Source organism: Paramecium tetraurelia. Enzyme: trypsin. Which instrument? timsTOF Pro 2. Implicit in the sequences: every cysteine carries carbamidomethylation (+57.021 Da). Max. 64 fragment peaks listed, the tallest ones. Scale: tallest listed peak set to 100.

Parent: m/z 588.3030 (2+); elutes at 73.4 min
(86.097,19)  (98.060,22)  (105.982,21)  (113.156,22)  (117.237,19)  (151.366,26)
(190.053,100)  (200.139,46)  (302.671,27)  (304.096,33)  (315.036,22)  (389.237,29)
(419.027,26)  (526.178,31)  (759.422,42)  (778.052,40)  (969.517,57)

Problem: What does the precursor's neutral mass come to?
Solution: Neutral mass = 2 × (m/z − 1.00728) = 1174.591 Da.

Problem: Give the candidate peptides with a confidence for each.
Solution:
1. [+42.0106]-M[+15.9949]NIEQILEK	0.99

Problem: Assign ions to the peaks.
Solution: 190.053 b(1); 969.517 y(8)-NH3; 759.422 y(6); 304.096 b(2); 389.237 y(3); 86.097 immonium L/I